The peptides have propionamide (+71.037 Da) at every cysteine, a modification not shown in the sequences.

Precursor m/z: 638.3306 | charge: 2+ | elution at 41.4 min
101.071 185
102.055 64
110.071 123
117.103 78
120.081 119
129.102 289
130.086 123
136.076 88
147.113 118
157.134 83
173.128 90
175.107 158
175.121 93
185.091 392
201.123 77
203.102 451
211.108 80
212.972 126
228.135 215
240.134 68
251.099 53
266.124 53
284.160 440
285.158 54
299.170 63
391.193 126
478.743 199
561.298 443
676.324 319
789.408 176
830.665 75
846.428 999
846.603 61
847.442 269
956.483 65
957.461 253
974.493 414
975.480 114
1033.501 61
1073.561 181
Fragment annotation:
| m/z | ion |
|---|---|
| 175.121 | y1 |
| 391.193 | y3 |
| 561.298 | y5 |
| 676.324 | y6 |
| 789.408 | y7 |
| 846.428 | y8 |
| 974.493 | y9 |
| 1073.561 | y10 |
| 203.102 | b2 |
| 956.483 | y9-H2O |
| 957.461 | y9-NH3 |
| 478.743 | y9-H2O++ |
| 185.091 | b2-H2O |
| 284.160 | b3-H2O |
| 175.107 | a2 |
| 173.128 | int. TV-CO |
| 201.123 | int. TV |
| 228.135 | int. VQ |
| 299.170 | int. QGL |
| 101.071 | Imm-Q |
| 102.055 | Imm-E |
Proposed sequence: TTVQGLDGLSER (0.99)
Mods: none
Molecular formula: C52H90N16O21
Precursor error: +0.0 ppm
Bonds covered: 8 of 11
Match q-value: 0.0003
Observed mass: 1274.647 Da
Order not fixed by the main ion series: G8-L9, S10-E11

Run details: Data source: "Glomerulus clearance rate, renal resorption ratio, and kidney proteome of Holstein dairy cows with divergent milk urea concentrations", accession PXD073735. Sample origin: Bos taurus. Sample conditions: strain: German Holstein; material: kidney cortex and medulla; medium: total mixed ration, 15% crude protein. Digestion was done with trypsin. The instrument used was Q Exactive HF.